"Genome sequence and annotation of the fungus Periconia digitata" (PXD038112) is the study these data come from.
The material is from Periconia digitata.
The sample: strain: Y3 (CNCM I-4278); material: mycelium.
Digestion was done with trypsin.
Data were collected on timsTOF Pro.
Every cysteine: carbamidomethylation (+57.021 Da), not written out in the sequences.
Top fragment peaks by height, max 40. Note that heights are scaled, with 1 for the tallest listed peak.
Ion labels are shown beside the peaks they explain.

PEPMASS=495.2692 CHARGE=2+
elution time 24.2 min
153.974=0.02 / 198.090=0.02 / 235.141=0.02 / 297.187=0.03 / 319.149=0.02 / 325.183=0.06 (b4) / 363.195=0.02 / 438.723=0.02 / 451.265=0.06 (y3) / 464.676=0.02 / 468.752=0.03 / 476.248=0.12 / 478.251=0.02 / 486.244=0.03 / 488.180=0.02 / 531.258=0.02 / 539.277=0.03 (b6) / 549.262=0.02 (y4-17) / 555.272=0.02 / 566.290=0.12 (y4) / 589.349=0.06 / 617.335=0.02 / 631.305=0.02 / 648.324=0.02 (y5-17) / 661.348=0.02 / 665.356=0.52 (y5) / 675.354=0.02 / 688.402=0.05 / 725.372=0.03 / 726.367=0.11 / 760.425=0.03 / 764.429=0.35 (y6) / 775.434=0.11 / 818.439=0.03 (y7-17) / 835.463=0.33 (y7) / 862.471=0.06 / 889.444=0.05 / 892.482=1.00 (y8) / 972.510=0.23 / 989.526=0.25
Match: PGAVVDYLR
Est. probability: 0.99
Modified residues: none | Calculated mass: 988.5342 Da | Matched intensity: 63% | Bond coverage: 6 of 8 | Taxon: Periconia digitata | Measured neutral mass: 988.524 Da | Residues the ladder does not order: Y7-R9